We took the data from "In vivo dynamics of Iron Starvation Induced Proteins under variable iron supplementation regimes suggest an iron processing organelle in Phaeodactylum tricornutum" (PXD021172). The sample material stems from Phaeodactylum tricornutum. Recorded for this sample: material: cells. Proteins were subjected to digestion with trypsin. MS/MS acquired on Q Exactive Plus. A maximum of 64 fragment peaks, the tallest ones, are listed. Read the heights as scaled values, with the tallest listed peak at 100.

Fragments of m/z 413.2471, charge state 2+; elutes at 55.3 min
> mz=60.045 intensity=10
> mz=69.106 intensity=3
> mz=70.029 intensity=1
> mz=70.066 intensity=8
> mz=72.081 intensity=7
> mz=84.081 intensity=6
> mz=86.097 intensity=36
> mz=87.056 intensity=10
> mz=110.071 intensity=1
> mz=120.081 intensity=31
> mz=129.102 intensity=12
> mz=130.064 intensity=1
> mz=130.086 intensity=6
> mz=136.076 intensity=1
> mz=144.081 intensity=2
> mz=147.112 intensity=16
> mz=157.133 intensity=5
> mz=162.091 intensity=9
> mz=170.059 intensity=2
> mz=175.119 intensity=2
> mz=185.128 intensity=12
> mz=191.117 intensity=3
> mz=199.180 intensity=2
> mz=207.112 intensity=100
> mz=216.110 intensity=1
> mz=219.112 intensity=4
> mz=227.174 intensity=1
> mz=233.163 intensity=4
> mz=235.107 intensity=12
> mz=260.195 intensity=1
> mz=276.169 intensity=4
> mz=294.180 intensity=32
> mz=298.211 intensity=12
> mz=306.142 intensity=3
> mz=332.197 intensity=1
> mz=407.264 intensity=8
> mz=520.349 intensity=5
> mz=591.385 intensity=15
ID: SFALIFK
Conf.: near certain
Mods: none; Elemental formula: C42H64N8O9; Matched intensity: 86%; Protein: Uncharacterized protein (PTTT1_LOCUS32955, A0A8J9TGE7); Residues: 358-364; Neutral mass: 824.480 Da; Stretches of unproven order: S1-F2
Fragment assignments: 60.045 [a1]; 84.081 [immonium K-NH3]; 86.097 [immonium L/I]; 120.081 [immonium F]; 129.102 [y1-H2O]; 130.086 [y1-NH3]; 147.112 [y1]; 157.133 [int(AL-CO)]; 185.128 [int(AL)]; 191.117 [int(FA-CO)]; 199.180 [int(LI-CO)]; 207.112 [a2]; 219.112 [int(FA)]; 227.174 [int(LI)]; 235.107 [b2]; 276.169 [y2-H2O]; 294.180 [y2]; 298.211 [int(ALI)]; 306.142 [b3]; 332.197 [int(FAL)]; 407.264 [y3]; 520.349 [y4]; 591.385 [y5]